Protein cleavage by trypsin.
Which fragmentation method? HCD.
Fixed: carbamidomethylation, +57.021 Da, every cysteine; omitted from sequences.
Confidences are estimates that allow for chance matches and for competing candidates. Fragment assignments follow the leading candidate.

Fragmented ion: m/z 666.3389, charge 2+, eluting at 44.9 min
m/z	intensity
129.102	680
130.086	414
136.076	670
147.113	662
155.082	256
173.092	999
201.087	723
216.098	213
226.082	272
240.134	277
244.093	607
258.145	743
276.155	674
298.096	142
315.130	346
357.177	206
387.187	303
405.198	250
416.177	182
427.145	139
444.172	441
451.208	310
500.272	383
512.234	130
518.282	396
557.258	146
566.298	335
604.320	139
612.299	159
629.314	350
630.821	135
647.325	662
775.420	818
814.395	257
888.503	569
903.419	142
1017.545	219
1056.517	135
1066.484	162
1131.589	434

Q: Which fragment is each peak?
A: 173.092: a2; 775.420: y6; 258.145: y2-H2O; 201.087: b2; 129.102: y1-H2O; 276.155: y2; 147.113: y1; 647.325: y5; 244.093: EN internal; 888.503: y7; 444.172: b4; 1131.589: y9; 130.086: y1-NH3; 518.282: y4; 500.272: y4-H2O; 629.314: y5-H2O; 315.130: b3; 566.298: y9++; 387.187: y3-H2O; 226.082: EN-H2O internal; 814.395: b7; 405.198: y3; 1017.545: y8; 216.098: EN-CO internal; 357.177: NEL internal; 416.177: a4; 557.258: b5; 427.145: b4-NH3; 630.821: y10++; 1056.517: b9

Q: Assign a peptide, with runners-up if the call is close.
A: AENELKELEQ[Deamidated]K
Certainty: confident, 99%

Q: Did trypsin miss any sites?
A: 1 altogether: after K6.

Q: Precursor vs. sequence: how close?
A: Theoretical m/z 666.3381; mass error +1.2 ppm.

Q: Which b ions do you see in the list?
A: b2, b3, b4, b5, b7 and b9.